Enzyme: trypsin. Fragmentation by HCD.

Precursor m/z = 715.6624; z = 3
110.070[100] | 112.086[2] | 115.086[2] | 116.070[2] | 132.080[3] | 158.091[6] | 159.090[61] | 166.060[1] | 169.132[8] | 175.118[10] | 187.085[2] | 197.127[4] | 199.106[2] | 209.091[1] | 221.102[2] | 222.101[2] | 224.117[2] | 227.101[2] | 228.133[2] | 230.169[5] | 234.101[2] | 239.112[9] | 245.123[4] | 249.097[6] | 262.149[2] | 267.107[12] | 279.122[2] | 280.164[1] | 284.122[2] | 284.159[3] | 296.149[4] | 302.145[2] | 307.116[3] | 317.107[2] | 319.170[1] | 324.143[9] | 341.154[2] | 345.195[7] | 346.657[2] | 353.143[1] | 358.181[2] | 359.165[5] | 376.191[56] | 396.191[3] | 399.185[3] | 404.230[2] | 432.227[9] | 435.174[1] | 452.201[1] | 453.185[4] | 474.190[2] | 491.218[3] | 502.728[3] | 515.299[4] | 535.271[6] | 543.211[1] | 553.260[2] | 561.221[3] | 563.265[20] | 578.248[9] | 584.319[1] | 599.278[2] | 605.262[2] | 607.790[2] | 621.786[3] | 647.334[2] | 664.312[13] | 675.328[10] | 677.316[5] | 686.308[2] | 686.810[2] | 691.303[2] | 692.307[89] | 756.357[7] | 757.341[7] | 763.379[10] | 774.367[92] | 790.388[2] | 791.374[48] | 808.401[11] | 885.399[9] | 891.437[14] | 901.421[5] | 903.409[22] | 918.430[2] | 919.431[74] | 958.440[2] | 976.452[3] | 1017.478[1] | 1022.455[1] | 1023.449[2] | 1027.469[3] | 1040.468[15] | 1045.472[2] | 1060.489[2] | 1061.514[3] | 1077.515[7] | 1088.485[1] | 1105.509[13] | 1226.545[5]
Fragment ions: 110.070 is imm H; 774.367 is y8+; 692.307 is b4+; 919.431 is b6+; 159.090 is imm W; 376.191 is y4+; 791.374 is b5+; 903.409 is y9+; 563.265 is b3+; 1040.468 is y10+; 891.437 is a6+; 664.312 is a4+; 1105.509 is b7+; 267.107 is internal HE; 763.379 is a5+; 175.118 is y1+; 239.112 is internal HE-CO; 578.248 is y6+; 324.143 is internal WH; 432.227 is b2+; 885.399 is b13++; 169.132 is internal PV-CO; 345.195 is b1+; 1077.515 is a7+; 757.341 is y8-NH3+; 756.357 is y8-H2O+; 249.097 is internal HE-H2O; 535.271 is a3+; 158.091 is y1-NH3+; 677.316 is y7+; 230.169 is whole tag; 359.165 is y4-NH3+; 1226.545 is y11+; 901.421 is b6-H2O+; 245.123 is y2-NH3+; 197.127 is internal PV; 453.185 is internal WHE; 296.149 is internal WH-CO; 491.218 is y5+; 284.159 is internal PVS; 561.221 is y6-NH3+; 399.185 is internal PVSD; 621.786 is b8++; 112.086 is imm R-NH3; 227.101 is internal EP; 199.106 is internal EP-CO; 228.133 is internal VQ; 474.190 is y5-NH3+; 317.107 is internal SDGG; 605.262 is y11-NH3++; 1023.449 is y10-NH3+; 358.181 is y4-H2O+; 686.810 is b9++ isotope; 302.145 is y3-NH3+; 404.230 is a2+; 686.308 is b9++; 262.149 is y2+; 1088.485 is b7-NH3+; 1022.455 is y10-H2O+; 435.174 is internal WHE-H2O; 452.201 is internal QWH; 319.170 is y3+; 209.091 is internal EP-H2O
Peptide call: [TMT6plex]-DSMEVQWHEPVSDGGSR
Conf.: very strong, 99%
Mods: a TMT 6/10/11-plex tag on the N-terminus
Calculated monoisotopic mass: 2143.9796 Da
Error: -6.6 ppm
Bond coverage: 16 of 16
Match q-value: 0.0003
Measured neutral mass: 2143.965 Da